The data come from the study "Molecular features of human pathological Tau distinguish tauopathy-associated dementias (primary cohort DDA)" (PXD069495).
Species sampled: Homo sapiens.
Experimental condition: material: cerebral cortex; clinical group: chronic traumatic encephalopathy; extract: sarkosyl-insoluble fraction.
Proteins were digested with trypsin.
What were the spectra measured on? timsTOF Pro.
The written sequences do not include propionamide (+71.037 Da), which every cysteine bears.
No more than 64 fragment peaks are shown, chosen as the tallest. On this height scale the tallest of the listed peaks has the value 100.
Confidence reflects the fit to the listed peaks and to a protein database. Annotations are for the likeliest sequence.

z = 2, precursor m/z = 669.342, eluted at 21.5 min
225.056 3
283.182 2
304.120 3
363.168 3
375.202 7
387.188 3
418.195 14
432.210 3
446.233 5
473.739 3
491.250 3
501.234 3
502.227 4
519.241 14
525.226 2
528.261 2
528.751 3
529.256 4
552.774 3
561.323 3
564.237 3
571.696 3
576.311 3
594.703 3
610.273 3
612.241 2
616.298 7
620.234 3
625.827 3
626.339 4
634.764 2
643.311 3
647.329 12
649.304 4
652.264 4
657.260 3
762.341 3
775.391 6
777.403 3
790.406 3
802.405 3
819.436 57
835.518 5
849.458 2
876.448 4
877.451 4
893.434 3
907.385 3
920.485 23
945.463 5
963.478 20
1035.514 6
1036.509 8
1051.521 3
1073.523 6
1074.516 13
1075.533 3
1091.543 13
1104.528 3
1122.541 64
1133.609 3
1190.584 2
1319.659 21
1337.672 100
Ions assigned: 1337.672 precursor+; 1122.541 y10+; 819.436 y7+; 920.485 y8+; 963.478 b9+; 418.195 b4+; 519.241 b5+; 1074.516 b10-H2O+; 616.298 b6+; 375.202 y3+; 1035.514 y9+; 945.463 b9-H2O+; 446.233 y4+; 1104.528 y10-H2O+; 491.250 a5+; 501.234 b5-H2O+; 432.210 internal KSDT; 552.774 y10-H2O++; 625.827 y11++; 762.341 b7-NH3+; 802.405 y7-NH3+
Candidate: SKSDTPYLAEAR
Probability correct: 99%
Mods: none
Formula: C57H92N16O21
Intensity explained: 66%
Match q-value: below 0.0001
Protein: Phosphatase and actin regulator 1 (PHACTR1, Q9C0D0)
Residues: 65-76
Species: Homo sapiens
Order taken from the database: Y7-L8, E10-R12